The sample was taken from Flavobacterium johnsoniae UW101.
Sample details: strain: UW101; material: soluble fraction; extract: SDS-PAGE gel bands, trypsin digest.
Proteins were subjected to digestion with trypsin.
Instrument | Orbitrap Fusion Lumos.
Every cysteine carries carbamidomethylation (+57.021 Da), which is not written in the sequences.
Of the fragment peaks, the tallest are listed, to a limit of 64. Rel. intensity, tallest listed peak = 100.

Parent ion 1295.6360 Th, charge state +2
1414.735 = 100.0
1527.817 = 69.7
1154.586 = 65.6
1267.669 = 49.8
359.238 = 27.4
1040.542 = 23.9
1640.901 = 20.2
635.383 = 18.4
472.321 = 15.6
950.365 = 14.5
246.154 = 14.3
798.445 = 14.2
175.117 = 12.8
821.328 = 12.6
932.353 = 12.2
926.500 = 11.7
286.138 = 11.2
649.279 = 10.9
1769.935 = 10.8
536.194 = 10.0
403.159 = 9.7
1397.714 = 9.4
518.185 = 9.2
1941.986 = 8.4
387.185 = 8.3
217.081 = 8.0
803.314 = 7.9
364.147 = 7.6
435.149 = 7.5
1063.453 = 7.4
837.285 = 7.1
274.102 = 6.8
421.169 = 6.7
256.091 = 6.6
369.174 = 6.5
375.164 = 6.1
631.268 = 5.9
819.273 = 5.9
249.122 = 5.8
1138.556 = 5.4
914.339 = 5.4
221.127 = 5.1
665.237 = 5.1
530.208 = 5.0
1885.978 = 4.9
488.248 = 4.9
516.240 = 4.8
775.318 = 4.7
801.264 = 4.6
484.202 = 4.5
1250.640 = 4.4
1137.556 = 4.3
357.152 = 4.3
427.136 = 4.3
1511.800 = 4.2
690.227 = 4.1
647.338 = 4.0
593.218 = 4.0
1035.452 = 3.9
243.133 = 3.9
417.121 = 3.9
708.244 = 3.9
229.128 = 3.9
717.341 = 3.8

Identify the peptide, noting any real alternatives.
IGDTFDGDEIIFLNNQYYILAR (99%)

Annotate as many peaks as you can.
1414.735 y11 | 1527.817 y12 | 1154.586 y9 | 1267.669 y10 | 359.238 y3 | 1040.542 y8 | 1640.901 y13 | 635.383 y5 | 472.321 y4 | 950.365 b9 | 246.154 y2 | 798.445 y6 | 175.117 y1 | 821.328 b8 | 932.353 b9-H2O | 926.500 y7 | 286.138 b3 | 649.279 b6 | 1769.935 y14 | 1397.714 y11-NH3 | 1941.986 y16 | 387.185 b4 | 217.081 int. DT | 803.314 b8-H2O | 364.147 int. DTF | 435.149 int. FDGD | 1063.453 b10 | 274.102 int. GDT | 421.169 int. GDTF | 256.091 int. GDT-H2O | 369.174 b4-H2O | 631.268 b6-H2O | 249.122 int. TF | 1138.556 y9-NH3 13C | 221.127 int. TF-CO | 516.240 b5-H2O | 1250.640 y10-NH3 | 1137.556 y9-NH3 | 357.152 int. NNQ | 1035.452 a10 | 243.133 int. EI | 417.121 int. DGDE | 229.128 y2-NH3